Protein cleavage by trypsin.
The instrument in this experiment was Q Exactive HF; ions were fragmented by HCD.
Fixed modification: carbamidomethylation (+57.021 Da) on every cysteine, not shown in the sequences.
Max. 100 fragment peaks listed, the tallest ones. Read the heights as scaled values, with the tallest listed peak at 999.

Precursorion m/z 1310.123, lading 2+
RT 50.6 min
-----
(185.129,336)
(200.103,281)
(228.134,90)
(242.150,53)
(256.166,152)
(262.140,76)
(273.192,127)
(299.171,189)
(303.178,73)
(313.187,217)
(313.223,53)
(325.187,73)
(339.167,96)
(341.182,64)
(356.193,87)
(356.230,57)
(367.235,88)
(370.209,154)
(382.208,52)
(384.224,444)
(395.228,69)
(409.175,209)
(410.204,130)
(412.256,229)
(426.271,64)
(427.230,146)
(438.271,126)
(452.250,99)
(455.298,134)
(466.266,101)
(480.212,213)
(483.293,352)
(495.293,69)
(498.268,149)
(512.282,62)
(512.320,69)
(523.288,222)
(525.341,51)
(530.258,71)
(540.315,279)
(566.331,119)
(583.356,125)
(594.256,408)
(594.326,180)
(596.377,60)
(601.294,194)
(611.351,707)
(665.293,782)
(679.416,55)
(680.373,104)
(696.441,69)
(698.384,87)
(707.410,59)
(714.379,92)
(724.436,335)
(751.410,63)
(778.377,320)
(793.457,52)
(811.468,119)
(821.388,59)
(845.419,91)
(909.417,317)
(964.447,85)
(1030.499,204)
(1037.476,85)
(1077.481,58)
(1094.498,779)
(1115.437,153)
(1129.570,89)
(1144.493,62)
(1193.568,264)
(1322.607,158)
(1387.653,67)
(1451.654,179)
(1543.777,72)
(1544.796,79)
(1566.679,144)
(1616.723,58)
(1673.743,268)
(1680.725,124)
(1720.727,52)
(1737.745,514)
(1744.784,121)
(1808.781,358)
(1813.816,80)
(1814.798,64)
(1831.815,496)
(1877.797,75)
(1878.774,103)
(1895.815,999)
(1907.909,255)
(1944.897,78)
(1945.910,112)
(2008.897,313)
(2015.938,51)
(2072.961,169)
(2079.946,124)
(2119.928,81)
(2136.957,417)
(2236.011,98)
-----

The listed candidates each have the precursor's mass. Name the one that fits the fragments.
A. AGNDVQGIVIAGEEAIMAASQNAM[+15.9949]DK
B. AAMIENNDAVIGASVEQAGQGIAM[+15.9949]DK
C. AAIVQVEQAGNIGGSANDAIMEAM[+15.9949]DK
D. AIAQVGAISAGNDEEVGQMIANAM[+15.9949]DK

Best fit: D

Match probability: 0.99
Peak annotations: 185.129 = b2, 200.103 = internal-AQ, 228.134 = internal-QV, 242.150 = internal-GAI, 256.166 = b3, 262.140 = y2, 299.171 = internal-AQV, 313.187 = internal-IAQ, 356.193 = internal-AQVG, 356.230 = a4, 370.209 = internal-IANA, 384.224 = b4, 409.175 = y3, 412.256 = internal-IAQV, 455.298 = a5, 466.266 = b5-NH3, 480.212 = y4, 483.293 = b5, 512.320 = a6, 523.288 = b6-NH3, 530.258 = y5-CH4SO, 540.315 = b6, 583.356 = a7, 594.256 = y5, 594.326 = b7-NH3, 601.294 = y6-CH4SO, 611.351 = b7, 665.293 = y6, 696.441 = a8, 707.410 = b8-NH3, 714.379 = y7-CH4SO, 724.436 = b8, 778.377 = y7, 793.457 = b9-H2O, 811.468 = b9, 845.419 = y8-CH4SO, 909.417 = y8, 1030.499 = y10-CH4SO, 1037.476 = y9, 1077.481 = y10-NH3, 1094.498 = y10, 1129.570 = y11-CH4SO, 1193.568 = y11, 1322.607 = y12, 1387.653 = y13-CH4SO, 1451.654 = y13, 1566.679 = y14, 1616.723 = y15-CH4SO, 1673.743 = y16-CH4SO, 1680.725 = y15, 1720.727 = y16-NH3, 1737.745 = y16, 1744.784 = y17-CH4SO, 1808.781 = y17, 1831.815 = y18-CH4SO, 1877.797 = y18-H2O, 1878.774 = y18-NH3, 1895.815 = y18, 1944.897 = y19-CH4SO, 1945.910 = y19-CH4SO 13C, 2008.897 = y19, 2015.938 = y20-CH4SO, 2072.961 = y21-CH4SO, 2079.946 = y20, 2119.928 = y21-NH3, 2136.957 = y21, 2236.011 = y22